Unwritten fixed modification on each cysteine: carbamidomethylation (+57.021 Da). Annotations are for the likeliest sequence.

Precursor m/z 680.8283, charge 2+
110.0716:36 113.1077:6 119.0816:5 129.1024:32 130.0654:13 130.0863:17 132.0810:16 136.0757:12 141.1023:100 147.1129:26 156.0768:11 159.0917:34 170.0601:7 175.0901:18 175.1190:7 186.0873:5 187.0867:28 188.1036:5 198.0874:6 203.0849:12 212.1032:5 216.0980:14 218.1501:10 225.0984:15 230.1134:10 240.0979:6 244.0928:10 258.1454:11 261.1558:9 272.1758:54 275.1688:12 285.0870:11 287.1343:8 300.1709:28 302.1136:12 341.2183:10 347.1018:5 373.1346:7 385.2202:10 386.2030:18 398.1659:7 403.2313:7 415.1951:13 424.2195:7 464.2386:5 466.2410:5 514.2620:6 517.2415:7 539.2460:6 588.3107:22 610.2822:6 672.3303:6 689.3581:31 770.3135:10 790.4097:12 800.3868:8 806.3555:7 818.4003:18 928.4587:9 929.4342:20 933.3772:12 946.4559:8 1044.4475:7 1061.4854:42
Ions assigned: 147.1129 y1, 275.1688 y2, 403.2313 y3, 588.3107 y5, 689.3581 y6, 818.4003 y7, 946.4559 y8, 1061.4854 y9, 300.1709 b2, 415.1951 b3, 129.1024 y1-H2O, 130.0863 y1-NH3, 258.1454 y2-NH3, 385.2202 y3-H2O, 386.2030 y3-NH3, 514.2620 y4-NH3, 672.3303 y6-NH3, 800.3868 y7-H2O, 929.4342 y8-NH3, 272.1758 a2, 186.0873 internal GQ, 216.0980 internal DQ-CO, 244.0928 internal DQ, 287.1343 internal TGQ, 302.1136 internal WD, 373.1346 internal DQE, 159.0917 imm W
Shortlist: {"LWDQETGQQQK": 0.99}
PTMs: none
Molecular formula: C58H89N17O21
Monoisotopic mass: 1359.6419 Da
Explained intensity: 51%
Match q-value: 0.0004
Precursor neutral mass: 1359.642 Da
Residues the ladder does not order: L1-W2, G7-Q8

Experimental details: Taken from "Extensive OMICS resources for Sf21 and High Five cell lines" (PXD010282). Species listed for the study: Spodoptera frugiperda and Trichoplusia ni. Sample conditions: strain: Sf21; material: cells; extract: tryptic peptides, high pH reversed-phase prefractionated; method: MaxQuant Andromeda peak list, HCD FTMS. Digestion was done with trypsin. The peak lists were processed by MaxQuant, which moves fragments of known charge to their 1+ m/z.